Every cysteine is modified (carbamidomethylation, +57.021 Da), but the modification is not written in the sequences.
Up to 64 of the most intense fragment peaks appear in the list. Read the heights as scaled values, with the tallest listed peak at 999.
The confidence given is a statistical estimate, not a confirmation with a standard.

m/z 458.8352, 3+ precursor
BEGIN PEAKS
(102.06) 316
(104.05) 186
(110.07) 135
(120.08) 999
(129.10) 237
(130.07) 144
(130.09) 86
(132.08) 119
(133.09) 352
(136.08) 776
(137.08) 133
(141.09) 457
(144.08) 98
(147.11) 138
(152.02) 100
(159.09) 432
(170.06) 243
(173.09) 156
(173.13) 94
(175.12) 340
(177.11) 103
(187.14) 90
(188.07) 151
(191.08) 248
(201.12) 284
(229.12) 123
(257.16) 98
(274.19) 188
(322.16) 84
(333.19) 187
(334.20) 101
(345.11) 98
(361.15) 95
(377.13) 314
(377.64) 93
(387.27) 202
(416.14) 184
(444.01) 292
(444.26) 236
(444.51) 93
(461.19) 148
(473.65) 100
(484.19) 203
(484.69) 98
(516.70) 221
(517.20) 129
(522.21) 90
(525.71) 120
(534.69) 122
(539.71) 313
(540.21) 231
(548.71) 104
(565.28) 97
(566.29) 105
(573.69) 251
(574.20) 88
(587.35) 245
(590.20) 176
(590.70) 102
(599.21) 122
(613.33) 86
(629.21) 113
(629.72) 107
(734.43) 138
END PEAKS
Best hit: unknown
Neutral mass: 1373.484 Da

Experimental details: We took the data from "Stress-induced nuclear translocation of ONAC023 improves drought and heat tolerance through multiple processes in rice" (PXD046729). The sample under study is from Oryza sativa. Seedlings crosslinked with EGS and formaldehyde, proteins extracted and immunoprecipitated with anti-FLAG magnetic beads, eluted, briefly run on SDS-PAGE, in-gel trypsin digestion; LC-MS/MS on Orbitrap Velos Pro. Recorded for this sample: strain: Zhonghua 11 (japonica); material: seedlings; extract: anti-FLAG immunoprecipitation, in-gel trypsin digest. The mass spectrometer was LTQ Orbitrap Velos. The fragment scans are low resolution (about ±0.5 m/z).